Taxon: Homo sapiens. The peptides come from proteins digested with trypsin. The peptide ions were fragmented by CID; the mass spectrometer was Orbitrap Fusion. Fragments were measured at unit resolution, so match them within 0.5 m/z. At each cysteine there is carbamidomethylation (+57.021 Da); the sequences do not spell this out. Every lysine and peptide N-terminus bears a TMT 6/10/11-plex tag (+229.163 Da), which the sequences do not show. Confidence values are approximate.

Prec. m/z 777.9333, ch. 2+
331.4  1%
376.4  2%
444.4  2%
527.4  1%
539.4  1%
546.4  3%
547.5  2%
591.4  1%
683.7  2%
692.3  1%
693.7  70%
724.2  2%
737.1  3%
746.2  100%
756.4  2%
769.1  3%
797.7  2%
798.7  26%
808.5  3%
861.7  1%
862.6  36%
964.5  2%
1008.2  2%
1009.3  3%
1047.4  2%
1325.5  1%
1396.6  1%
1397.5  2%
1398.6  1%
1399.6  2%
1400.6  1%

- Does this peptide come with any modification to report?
  Yes, the peptide carries oxidation on M3.

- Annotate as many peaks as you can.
  376.4 (y1 +K), 693.7 (y4 +PGY), 808.5 (y5 +D), 964.5 (y7 +GV), 444.4 (b2 +TL), 862.6 (b6), 769.1 (precursor-H2O++)

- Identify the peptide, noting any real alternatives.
  TLM[+15.9949]GVDPGYK, confident

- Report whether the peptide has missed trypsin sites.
  It has none.

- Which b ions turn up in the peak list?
  b2 and b6.

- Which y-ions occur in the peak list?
  y1, y4, y5 and y7.

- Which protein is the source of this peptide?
  S1 RNA-binding domain-containing protein 1 (SRBD1, Q8N5C6), residues 538 to 547.